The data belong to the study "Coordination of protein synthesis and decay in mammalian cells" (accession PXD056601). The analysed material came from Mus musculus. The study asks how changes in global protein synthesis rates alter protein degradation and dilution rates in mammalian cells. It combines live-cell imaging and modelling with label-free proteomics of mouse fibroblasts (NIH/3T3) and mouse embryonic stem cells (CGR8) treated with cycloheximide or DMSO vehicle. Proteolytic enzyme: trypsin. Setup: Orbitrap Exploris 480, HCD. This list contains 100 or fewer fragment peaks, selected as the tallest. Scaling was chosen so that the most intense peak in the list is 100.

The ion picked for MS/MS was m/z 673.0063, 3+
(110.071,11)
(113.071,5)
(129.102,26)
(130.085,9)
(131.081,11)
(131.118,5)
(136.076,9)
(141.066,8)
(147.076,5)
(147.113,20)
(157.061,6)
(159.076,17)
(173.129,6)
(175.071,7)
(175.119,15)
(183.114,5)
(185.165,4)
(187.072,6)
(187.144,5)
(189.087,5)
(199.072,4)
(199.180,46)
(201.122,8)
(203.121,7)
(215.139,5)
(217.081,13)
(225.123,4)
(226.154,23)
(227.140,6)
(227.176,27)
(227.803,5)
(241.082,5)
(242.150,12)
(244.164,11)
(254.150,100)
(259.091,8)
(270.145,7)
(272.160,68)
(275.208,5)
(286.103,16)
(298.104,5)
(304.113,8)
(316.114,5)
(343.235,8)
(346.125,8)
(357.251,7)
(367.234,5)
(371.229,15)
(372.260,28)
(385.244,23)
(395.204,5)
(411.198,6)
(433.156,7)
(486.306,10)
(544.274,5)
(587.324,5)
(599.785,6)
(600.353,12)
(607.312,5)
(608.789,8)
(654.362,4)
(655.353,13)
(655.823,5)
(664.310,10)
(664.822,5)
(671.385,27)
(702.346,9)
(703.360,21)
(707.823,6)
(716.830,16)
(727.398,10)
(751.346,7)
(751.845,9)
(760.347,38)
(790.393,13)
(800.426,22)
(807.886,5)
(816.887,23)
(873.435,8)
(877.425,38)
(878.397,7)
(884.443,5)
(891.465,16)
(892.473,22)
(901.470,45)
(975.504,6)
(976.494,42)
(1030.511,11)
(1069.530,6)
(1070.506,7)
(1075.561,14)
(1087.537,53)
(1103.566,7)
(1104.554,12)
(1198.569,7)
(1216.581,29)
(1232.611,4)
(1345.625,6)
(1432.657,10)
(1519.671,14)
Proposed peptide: GTILISSEEGETEANNPKK (confidence 99%)
Calculated monoisotopic mass: 2016.0011 Da
Share of listed intensity explained: 72%
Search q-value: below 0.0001
Protein match: SUMO-activating enzyme subunit 2 (Uba2, Q9Z1F9)
Protein positions: 485-503
Species: Mus musculus
Neutral mass: 2015.997 Da
Annotation: b3-H2O 254.150, b3 272.160, y10 1087.537, int IL-CO 199.180, y8 901.470, y14^2 760.347, y11 1216.581, y3 372.260, int IL 227.176, y6 671.385, y1-H2O 129.102, b4 385.244, y15^2 816.887, int PK 226.154, y7 800.426, y1 147.113, b2 159.076, int SSE-H2O 286.103, y13^2 716.830, y14 1519.671, int SE 217.081, y5 600.353, y9 1030.511, a2 131.081, a3 244.164, y13 1432.657, y12-H2O^2 664.310, y4 486.306, y14-H2O^2 iso1 751.845, y1-NH3 130.085, b2-H2O 141.066, int EE 259.091, y16^2 873.435, int IS 201.122, int SSE 304.113, y11^2 608.789, int SEE 346.125, int SS 175.071, y10-NH3 1070.506, y11-H2O 1198.569, int SSEE 433.156, a4 357.251, y14-H2O^2 751.346, int SS-H2O 157.061, int IS-CO 173.129, int EG 187.072, y12 1345.625, y10-H2O 1069.530, y13-H2O^2 707.823, y11-H2O^2 599.785, b4-H2O 367.234, int EE-H2O 241.082, int EEG 316.114, int TI-CO 187.144, y10^2 544.274, int SE-CO 189.087, y8-NH3 884.443, int IS-H2O 183.114, int EEG-H2O 298.104, int SS-CO 147.076, y15-H2O^2 807.886, int TI 215.139, y2 275.208, y6-NH3 654.362, int SE-H2O 199.072